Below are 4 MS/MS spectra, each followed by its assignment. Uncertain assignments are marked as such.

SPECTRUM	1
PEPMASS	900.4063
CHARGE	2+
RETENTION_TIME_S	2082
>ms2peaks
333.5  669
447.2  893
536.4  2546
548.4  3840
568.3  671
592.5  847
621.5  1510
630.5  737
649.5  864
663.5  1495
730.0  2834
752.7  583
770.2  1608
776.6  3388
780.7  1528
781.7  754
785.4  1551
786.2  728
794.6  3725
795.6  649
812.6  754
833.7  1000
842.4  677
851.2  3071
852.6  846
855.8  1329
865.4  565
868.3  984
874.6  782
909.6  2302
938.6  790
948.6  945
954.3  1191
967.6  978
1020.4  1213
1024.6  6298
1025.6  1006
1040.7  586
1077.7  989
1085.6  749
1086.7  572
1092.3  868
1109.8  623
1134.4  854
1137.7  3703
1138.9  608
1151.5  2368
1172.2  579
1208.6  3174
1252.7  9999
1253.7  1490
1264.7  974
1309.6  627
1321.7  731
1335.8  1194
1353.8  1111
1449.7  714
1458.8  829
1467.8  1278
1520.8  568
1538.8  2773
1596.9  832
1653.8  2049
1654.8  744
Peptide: VIEH(cam)IMEDLDTNADK
P(correct): 75%
Marked peaks:
- 1252.7: b10
- 1024.6: b8
- 548.4: y5
- 794.6: y13++
- 1137.7: b9
- 776.6: y7
- 851.2: y14++
- 730.0: y12++
- 1538.8: b13
- 536.4: b4
- 1151.5: y10
- 909.6: b7
- 1653.8: b14
- 770.2: b13++
- 785.4: y13-H2O++
- 780.7: b6
- 621.5: a5
- 663.5: y6
- 1253.7: b10 13C
- 1467.8: b12
- 1020.4: y9
- 1335.8: b11-H2O
- 1353.8: b11
- 1025.6: b8 13C
- 1264.7: y11
- 447.2: y4
- 649.5: b5
- 1458.8: y12
- 874.6: y8-NH3
- 781.7: b6 13C
- 1654.8: b14 13C
- 1449.7: b12-H2O
- 333.5: y3
- 1138.9: b9 13C
- 1520.8: b13-H2O

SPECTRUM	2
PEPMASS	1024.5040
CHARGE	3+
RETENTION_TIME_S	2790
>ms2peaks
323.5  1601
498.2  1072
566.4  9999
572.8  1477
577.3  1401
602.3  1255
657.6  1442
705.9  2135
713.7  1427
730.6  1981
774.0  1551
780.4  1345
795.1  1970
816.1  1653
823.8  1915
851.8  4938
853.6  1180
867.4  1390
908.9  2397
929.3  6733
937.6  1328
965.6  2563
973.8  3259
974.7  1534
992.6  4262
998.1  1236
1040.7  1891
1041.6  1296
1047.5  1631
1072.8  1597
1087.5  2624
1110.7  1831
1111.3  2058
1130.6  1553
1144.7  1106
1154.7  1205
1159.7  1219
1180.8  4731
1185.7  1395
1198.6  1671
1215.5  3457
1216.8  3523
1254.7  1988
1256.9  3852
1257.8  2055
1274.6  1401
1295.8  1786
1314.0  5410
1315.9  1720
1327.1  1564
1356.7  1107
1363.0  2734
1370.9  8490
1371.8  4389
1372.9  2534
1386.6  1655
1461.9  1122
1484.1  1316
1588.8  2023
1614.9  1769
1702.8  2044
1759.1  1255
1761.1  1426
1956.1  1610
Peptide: KYGPPC(cam)PSC(cam)PAPEFLGGPSVFLFPPKPK
P(correct): 90%
Mods: carbamidomethylation on C6 and carbamidomethylation on C9; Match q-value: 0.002; Protein match: Immunoglobulin heavy constant gamma 4 (IGHG4, P01861); Residues the ladder does not order: K1-C9, P12-E13, F21-F23, P24-K28
Marked peaks:
- 566.4: y5
- 1370.9: y13
- 929.3: y17++
- 1314.0: y24++ or y12
- 851.8: b15++
- 1371.8: y13 13C
- 1256.9: y11
- 1215.5: b11
- 973.8: y8
- 908.9: y25+++ or b17++
- 1257.8: y11 13C
- 1588.8: b14
- 795.1: b14++
- 1295.8: y12-H2O
- 1198.6: b11-NH3
- 816.1: y15++
- 1047.5: b9
- 1072.8: y9
- 974.7: y8 13C
- 572.8: b10++
- 1484.1: y14
- 1159.7: y10
- 1144.7: b10

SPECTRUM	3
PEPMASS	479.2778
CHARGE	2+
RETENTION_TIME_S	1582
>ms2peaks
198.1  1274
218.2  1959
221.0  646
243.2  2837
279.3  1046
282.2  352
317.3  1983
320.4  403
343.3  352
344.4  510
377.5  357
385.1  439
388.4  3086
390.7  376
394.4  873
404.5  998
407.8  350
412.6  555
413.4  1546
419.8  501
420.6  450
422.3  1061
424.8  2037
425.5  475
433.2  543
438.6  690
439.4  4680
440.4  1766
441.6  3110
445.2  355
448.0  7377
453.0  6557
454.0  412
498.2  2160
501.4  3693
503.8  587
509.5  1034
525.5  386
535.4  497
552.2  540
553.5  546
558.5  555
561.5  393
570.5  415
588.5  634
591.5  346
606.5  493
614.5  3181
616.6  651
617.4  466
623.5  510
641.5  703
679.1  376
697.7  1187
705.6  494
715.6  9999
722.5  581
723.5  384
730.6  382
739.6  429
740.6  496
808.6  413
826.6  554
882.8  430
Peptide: (cam)-GQTLLAVAK
P(correct): 65%
Marked peaks:
- 715.6: y7
- 501.4: y5
- 614.5: y6
- 388.4: y4
- 243.2: b2
- 317.3: y3
- 218.2: y2
- 413.4: y8-H2O++
- 422.3: y8++
- 641.5: b6
- 722.5: b7-H2O
- 826.6: y8-NH3
- 623.5: b6-H2O
- 740.6: b7
- 570.5: b5

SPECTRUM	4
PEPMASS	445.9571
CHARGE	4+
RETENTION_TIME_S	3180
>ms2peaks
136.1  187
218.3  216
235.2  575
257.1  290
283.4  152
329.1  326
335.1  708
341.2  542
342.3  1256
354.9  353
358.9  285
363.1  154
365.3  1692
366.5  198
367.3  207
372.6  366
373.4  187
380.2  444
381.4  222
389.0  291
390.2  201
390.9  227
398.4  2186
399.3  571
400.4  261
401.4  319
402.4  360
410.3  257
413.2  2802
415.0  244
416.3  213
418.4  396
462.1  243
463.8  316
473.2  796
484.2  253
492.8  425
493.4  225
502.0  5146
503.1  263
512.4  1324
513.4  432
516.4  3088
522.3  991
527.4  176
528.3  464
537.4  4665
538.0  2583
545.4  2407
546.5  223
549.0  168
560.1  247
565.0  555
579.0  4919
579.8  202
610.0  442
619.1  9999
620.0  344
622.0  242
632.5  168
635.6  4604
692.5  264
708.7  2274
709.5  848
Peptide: HPYFYAPELLFFAK with a potassium ion in place of a proton (+37.956 Da) (unlocalised)
P(correct): 90%
Protein match: Albumin (ALB, P02768)
Marked peaks:
- 619.1: y10++
- 502.0: y8++
- 579.0: b9++
- 537.4: y9++
- 635.6: b10++
- 545.4: b4
- 398.4: b3
- 365.3: y3
- 512.4: y4
- 522.3: b8++
- 235.2: b2
- 399.3: b3 13C
- 692.5: y11++
- 546.5: b4 13C
- 218.3: y2
- 366.5: y3 13C

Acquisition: Sample species: Homo sapiens. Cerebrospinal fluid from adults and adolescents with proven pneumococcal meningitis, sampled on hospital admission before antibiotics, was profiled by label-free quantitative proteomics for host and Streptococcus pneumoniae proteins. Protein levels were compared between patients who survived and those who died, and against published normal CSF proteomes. Enzyme: trypsin. Precursors were fragmented using CID; instrument: LTQ Orbitrap. Fragment tolerance: 0.5 m/z.